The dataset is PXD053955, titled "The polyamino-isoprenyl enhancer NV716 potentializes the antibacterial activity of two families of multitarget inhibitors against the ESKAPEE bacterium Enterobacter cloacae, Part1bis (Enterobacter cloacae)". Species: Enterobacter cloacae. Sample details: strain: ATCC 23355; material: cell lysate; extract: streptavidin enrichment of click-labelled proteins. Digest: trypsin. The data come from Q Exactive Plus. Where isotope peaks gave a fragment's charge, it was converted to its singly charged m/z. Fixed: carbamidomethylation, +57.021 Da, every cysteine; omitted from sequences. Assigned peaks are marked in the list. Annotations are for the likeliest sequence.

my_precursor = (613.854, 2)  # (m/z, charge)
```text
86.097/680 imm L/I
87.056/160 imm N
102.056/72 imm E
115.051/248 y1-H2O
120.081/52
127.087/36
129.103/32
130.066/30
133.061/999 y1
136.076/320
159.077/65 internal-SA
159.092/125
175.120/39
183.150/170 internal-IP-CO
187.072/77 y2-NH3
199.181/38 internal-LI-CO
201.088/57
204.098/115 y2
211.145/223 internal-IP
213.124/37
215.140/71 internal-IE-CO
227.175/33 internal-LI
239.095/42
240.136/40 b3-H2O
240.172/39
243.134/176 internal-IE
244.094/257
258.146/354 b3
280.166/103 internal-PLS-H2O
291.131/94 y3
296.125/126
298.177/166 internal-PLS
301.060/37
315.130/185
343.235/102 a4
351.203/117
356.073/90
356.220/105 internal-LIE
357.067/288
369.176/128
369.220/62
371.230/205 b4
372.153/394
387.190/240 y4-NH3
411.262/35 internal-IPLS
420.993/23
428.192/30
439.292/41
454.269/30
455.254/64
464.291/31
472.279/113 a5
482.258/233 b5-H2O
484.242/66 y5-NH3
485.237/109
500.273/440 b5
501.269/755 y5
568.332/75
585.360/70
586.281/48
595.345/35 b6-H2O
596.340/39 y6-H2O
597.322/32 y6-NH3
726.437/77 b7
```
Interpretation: SGLIEIIPLSAN (99%)
Molecular formula: C55H95N13O18
Bond coverage: 7 of 11
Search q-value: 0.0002
Source protein: DUF2971 domain-containing protein (HWQ14_22705, A0A7H8UNN2)
Protein positions: 292-303
Species: Enterobacter cloacae